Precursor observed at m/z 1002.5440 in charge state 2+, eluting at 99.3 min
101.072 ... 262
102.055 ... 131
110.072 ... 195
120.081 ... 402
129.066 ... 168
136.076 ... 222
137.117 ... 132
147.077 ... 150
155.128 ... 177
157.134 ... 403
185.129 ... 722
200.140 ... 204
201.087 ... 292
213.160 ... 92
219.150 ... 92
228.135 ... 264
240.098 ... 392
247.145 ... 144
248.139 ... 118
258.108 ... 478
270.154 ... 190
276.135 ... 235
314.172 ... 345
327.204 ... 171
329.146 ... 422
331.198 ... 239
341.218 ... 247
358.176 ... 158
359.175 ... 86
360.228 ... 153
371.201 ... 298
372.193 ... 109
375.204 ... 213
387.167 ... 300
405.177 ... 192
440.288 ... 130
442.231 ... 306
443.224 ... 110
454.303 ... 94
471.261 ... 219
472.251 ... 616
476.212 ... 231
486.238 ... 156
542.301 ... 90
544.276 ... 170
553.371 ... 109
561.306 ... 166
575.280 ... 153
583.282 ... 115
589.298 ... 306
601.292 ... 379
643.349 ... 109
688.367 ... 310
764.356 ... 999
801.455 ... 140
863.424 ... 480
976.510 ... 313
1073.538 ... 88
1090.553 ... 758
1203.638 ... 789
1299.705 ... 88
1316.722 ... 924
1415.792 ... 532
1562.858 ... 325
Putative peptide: LAEQFVLLNLVYETTDK[Label:13C(6)15N(2)] [very strong, 99%]
Modified residues: a heavy SILAC label on K17
Chemical formula: C86[13C]6H146N18[15N]2O29
Monoisotopic mass: 2003.0707 Da
Error: +1.4 ppm
Share of listed intensity explained: 87%
Cleavages seen: 15 of 16
Organism: Homo sapiens
Order not fixed by the main ion series: L1-A2
Fragment assignments: 764.36 (y6), 1316.72 (y11), 1203.64 (y10), 1090.55 (y9), 185.13 (b2), 472.25 (y4), 1415.79 (y12), 863.42 (y7), 258.11 (EQ internal), 329.15 (AEQ internal), 157.13 (a2), 120.08 (immonium F), 240.10 (EQ-H2O internal), 601.29 (y5), 314.17 (b3), 1562.86 (y13), 976.51 (y8), 688.37 (b6), 589.30 (b5), 442.23 (b4), 387.17 (EQF-H2O internal), 371.20 (y3), 201.09 (AE internal), 228.14 (LN internal), 101.07 (immonium Q), 341.22 (LLN internal), 276.14 (QF internal), 476.21 (AEQF internal), 136.08 (immonium Y), 375.20 (QFV internal), 200.14 (LN-CO internal), 405.18 (EQF internal), 270.15 (y2), 155.13 (y1), 327.20 (NLV internal), 561.31 (a5), 360.23 (FVL internal), 247.15 (FV internal), 801.46 (b7), 137.12 (y1-H2O), 102.06 (immonium E), 440.29 (VLLN internal), 248.14 (QF-CO internal), 583.28 (y5-H2O), 454.30 (LLNL internal), 213.16 (VL internal), 219.15 (FV-CO internal), 1299.71 (y11-NH3)

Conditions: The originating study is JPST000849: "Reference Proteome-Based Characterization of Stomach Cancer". Sample: Homo sapiens. Gastric cancer cell lysates mixed with a heavy SILAC-labelled reference proteome, digested, peptides fractionated, and fractions analysed by LC-MS/MS on a Q Exactive. Protein cleavage by trypsin. The instrument was Q Exactive, and the fragmentation method was HCD.